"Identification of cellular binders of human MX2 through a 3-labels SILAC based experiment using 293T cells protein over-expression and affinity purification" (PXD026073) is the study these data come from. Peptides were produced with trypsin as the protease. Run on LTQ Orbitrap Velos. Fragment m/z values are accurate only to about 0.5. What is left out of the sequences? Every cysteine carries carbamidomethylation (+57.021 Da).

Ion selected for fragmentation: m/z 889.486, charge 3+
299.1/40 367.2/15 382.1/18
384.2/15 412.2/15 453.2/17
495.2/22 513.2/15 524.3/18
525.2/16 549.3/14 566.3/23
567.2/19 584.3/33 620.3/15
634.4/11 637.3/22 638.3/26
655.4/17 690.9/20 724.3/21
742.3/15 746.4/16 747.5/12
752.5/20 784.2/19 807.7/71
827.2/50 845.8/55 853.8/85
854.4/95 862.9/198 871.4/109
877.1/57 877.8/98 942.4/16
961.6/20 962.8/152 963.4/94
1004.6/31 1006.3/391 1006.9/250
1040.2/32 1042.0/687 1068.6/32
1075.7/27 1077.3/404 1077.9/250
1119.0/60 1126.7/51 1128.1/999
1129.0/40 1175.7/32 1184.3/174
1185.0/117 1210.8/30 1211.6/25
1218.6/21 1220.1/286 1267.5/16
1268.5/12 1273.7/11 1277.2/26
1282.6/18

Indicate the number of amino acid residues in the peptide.
The peptide has 25 residues.

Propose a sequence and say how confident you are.
INALTAASEAACLIVSVDETIK(+4.03)NPR(+6.02)
Confidence: 99%

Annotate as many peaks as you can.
{"y12++": 690.9, "y15++": 862.9, "y17++": 962.8, "y18++": 1006.3, "y19++": 1042.0, "y20++": 1077.3, "y21++": 1128.1, "y22++": 1184.3, "y23++": 1220.1, "y24++": 1277.2, "b3": 299.1, "b6": 584.3, "b9": 871.4, "y20-H2O++": 1068.6, "y21-H2O++": 1119.0, "y22-H2O++": 1175.7, "b5-H2O": 495.2, "b6-H2O": 566.3, "b7-NH3": 638.3, "b8-H2O": 724.3}

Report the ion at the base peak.
The ion observed at m/z 1128.1 is y21++. It represents the last 21 residues (TAASEAACLIVSVDETIKNPR), charge 2+.